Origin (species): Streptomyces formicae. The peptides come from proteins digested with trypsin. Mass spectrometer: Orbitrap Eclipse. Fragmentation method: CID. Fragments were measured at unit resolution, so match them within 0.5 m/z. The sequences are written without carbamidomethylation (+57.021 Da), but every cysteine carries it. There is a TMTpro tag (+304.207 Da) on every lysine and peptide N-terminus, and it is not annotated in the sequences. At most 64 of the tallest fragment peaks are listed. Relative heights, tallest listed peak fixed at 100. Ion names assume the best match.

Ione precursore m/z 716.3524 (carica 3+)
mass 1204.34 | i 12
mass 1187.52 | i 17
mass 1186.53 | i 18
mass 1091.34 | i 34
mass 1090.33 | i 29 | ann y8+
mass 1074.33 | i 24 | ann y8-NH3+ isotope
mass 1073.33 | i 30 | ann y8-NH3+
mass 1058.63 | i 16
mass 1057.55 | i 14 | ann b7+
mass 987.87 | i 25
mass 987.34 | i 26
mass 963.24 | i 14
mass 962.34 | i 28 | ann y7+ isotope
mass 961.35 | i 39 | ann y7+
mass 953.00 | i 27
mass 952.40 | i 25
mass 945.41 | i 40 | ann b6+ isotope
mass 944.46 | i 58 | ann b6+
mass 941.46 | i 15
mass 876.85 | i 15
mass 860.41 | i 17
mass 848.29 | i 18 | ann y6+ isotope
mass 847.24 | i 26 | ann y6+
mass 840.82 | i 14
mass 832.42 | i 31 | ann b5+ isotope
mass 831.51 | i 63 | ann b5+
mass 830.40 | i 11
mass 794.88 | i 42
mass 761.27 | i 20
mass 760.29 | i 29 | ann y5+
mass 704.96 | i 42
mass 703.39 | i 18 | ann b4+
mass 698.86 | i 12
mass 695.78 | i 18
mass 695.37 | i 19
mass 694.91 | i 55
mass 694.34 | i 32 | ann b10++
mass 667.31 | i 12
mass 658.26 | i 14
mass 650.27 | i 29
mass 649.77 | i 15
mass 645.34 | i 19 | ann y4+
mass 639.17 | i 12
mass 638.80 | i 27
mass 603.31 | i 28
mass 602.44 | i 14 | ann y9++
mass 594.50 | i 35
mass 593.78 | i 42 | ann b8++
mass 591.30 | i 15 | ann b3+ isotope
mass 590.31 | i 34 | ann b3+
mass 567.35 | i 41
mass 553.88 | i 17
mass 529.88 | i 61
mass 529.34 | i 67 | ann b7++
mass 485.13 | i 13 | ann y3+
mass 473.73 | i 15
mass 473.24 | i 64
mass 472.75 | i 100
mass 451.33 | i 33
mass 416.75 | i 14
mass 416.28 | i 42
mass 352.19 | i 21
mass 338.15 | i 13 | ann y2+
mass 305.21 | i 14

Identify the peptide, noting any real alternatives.
1. DAVLQLLENSDCM[+15.9949]YR [confident, 99%]

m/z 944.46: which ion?
The signal at m/z 944.46 is annotated b6+: the first 6 residues (DAVLQL), charge 1+.

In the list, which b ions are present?
b3, b4, b5, b6, b7, b8 and b10.

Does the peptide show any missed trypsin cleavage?
No missed cleavages.

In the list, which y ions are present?
y2, y3, y4, y5, y6, y7, y8 and y9.